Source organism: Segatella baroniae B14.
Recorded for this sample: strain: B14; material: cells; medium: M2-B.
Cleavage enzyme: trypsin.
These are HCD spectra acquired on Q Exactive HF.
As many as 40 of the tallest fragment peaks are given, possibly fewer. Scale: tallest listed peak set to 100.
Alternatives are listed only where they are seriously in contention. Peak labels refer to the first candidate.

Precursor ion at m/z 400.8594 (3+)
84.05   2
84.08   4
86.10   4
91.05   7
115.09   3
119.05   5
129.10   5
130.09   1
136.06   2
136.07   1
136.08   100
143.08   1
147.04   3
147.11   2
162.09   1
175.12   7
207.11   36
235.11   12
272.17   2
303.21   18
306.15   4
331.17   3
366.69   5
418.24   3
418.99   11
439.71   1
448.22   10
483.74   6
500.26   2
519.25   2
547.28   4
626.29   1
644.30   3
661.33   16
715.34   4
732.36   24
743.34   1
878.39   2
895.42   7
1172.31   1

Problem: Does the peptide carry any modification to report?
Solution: Modifications to report: none.

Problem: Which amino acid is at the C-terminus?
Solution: Arginine (R).

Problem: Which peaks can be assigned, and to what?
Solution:
ion	m/z
y(1)	175.12
y(2)	303.21
y(3)	418.24
y(4)	547.28
y(5)	661.33
y(5)++	331.17
y(6)	732.36
y(6)++	366.69
y(7)	895.42
y(7)++	448.22
y(8)++	483.74
y(9)++	519.25
b(2)	235.11
b(3)	306.15
y(5)-NH3	644.30
y(6)-NH3	715.34
y(7)-NH3++	439.71
a(2)	207.11
AA-CO internal	115.09
AA internal	143.08
immonium E-H2O	84.05
immonium K-NH3	84.08
immonium Y	136.08

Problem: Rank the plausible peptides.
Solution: YAAYANEDKR (99%)

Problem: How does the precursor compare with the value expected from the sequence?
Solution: Error in ppm: -0.6 (calculated m/z 400.8596).

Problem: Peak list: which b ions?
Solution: b2 and b3.

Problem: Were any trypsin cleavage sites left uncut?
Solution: 1 in total, after K9.